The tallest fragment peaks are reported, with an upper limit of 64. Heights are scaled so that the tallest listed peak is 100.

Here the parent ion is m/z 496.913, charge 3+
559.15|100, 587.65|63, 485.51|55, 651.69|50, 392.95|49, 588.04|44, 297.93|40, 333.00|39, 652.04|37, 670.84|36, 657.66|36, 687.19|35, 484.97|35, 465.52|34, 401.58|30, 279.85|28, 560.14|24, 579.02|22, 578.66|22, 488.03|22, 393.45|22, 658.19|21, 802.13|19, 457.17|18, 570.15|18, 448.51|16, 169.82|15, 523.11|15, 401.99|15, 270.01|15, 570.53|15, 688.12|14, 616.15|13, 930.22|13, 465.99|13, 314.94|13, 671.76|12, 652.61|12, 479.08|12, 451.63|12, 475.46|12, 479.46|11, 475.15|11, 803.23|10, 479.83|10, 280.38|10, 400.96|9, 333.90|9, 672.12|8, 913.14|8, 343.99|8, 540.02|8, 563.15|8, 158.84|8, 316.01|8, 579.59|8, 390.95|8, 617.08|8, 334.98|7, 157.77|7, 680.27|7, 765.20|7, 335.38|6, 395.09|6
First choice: WKPQFDQPEWK (0.99)
Modifications: none
Chemical formula: C72H97N17O18
Calculated monoisotopic mass: 1487.7197 Da
Bond coverage: 6 of 10
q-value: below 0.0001
Order not shown by the fragments: P3-Q4, F5-Q7, P8-E9
Marked peaks: 314.94 [b(2) or y(2)-H2O]; 333.00 [y(2)]; 343.99 [y(5) 2+ or b(5) 2+]; 395.09 [b(3)-NH3]; 401.58 [b(6) 2+ or y(6) 2+]; 465.52 [b(7) 2+]; 475.15 [y(7) 2+]; 523.11 [b(4)-NH3]; 540.02 [b(4)]; 559.15 [y(4)]; 560.14 [y(4) isotope]; 578.66 [b(9) 2+ or y(9)-H2O 2+]; 587.65 [y(9) 2+]; 651.69 [y(10) 2+]; 672.12 [b(10) 2+]; 687.19 [y(5) or b(5)]; 802.13 [y(6) or b(6)]; 930.22 [b(7)]

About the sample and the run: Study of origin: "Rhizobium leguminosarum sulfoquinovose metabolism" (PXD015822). The sample derives from Rhizobium cf. leguminosarum. Whole-cell lysates in SDS buffer, acetone precipitation, urea/thiourea resuspension, TCEP reduction, chloroacetamide alkylation, overnight trypsin digestion, C18 StageTip cleanup; label-free DDA on LTQ Orbitrap Elite. Experimental condition: material: whole cell lysate; treatment: sulfoquinovose. The digest was prepared with trypsin. Fragmentation was carried out by CID, with LTQ Orbitrap Elite as the instrument. Fragment tolerance: 0.5 m/z.